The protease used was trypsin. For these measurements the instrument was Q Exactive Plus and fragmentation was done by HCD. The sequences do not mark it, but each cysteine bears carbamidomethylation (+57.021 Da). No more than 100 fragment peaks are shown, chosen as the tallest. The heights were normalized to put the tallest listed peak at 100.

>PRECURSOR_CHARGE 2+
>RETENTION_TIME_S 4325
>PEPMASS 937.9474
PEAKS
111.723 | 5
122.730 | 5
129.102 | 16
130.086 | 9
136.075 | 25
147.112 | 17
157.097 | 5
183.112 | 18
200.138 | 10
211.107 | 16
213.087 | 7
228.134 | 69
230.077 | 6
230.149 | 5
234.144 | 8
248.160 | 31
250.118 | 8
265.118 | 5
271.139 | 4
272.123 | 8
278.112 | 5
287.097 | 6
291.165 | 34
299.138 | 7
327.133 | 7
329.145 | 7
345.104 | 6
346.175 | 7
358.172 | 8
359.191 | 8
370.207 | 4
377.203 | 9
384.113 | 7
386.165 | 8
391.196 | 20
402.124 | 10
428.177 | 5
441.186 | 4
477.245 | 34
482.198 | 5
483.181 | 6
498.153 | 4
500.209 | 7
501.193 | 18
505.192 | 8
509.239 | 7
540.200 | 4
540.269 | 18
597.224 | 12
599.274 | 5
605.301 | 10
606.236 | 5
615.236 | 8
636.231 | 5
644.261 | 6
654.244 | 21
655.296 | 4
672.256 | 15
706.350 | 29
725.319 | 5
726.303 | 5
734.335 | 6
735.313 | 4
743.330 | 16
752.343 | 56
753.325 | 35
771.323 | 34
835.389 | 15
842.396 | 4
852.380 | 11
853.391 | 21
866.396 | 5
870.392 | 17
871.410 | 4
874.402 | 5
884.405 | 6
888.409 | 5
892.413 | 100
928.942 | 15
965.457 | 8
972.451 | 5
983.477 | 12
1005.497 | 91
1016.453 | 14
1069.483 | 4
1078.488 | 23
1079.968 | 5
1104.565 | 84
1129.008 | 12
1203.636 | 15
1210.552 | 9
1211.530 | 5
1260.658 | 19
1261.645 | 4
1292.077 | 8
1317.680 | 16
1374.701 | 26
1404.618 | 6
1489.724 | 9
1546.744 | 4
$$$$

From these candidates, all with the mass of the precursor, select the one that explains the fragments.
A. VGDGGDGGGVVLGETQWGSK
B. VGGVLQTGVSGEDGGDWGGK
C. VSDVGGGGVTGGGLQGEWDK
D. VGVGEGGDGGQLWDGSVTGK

Option A, VGDGGDGGGVVLGETQWGSK. Count of matched b and y ions: 27 for A, 4 for B, 2 for C and 3 for D.

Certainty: secure, 99%
Annotation: a2 129.102 | y1-NH3 130.086 | y1 147.112 | b2 157.097 | int(GDG) 230.077 | y2 234.144 | int(GGGV) 271.139 | b3 272.123 | int(GDGG) 287.097 | y3 291.165 | b4 329.145 | int(DGGD) 345.104 | a5 358.172 | b5 386.165 | y4 477.245 | b6-H2O 483.181 | b6 501.193 | b7-H2O 540.200 | b8-H2O 597.224 | y5 605.301 | b8 615.236 | a9 644.261 | b9-H2O 654.244 | b9 672.256 | y6 706.350 | a10 743.330 | b10 771.323 | y7 835.389 | a11 842.396 | b11-H2O 852.380 | b11 870.392 | y8-H2O 874.402 | y19++ 888.409 | y8 892.413 | prec-H2O++ 928.942 | b12-H2O 965.457 | b12 983.477 | y9 1005.497 | y10 1104.565 | y11 1203.636 | y12 1260.658 | y13 1317.680 | y14 1374.701 | y15 1489.724 | y16 1546.744